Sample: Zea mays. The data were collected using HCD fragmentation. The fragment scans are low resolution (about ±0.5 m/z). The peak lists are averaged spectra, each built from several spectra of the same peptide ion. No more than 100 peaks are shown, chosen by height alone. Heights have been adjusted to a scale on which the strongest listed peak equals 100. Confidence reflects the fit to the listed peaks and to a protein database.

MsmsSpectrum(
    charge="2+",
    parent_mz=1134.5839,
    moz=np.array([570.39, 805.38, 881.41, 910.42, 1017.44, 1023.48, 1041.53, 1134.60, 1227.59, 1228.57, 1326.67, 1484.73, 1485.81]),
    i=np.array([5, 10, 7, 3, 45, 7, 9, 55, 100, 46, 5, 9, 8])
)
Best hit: LVGGSALDATGVPLPDETLDEAK [0.60]
Peak annotations:
| m/z | ion |
|---|---|
| 1227.59 | y11+ |
| 1228.57 | y11+ isotope |
| 1017.44 | y9+ |
| 805.38 | y7+ |
| 1041.53 | b12+ |
| 1484.73 | y14+ |
| 1485.81 | y14+ isotope |
| 1023.48 | b12-H2O+ |
| 1326.67 | y12+ |
| 570.39 | a7+ |